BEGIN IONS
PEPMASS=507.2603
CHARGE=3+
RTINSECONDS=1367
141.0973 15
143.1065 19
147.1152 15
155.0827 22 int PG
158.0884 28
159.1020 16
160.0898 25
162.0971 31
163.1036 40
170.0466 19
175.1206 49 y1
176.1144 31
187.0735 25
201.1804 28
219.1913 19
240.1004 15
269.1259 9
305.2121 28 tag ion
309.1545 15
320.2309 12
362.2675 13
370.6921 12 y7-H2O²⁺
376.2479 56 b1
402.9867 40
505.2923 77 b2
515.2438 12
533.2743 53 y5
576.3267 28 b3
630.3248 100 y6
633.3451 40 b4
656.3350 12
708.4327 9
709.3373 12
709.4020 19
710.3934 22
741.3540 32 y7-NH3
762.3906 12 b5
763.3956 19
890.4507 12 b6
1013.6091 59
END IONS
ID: [iTRAQ8plex]-AEAGEQPGTAER
Estimated probability: 0.99
Mods: an iTRAQ 8-plex tag on the N-terminus | Molecular formula: C55[13C]7H102N19[15N]O24 | Monoisotopic mass: 1518.7581 Da | Precursor error: +0.6 ppm | Intensity explained: 47% | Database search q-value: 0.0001 | Protein match: Ribosomal RNA processing protein 1 homolog A (RRP1, P56182) | Species: Homo sapiens | Neutral mass: 1518.759 Da | Order taken from the database: G8-E11

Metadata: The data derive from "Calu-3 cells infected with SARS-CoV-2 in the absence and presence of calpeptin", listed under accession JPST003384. The specimen is from Homo sapiens. Sample conditions: strain: Calu-3; material: cells. Proteins were digested with trypsin. Spectrometer: TripleTOF 5600.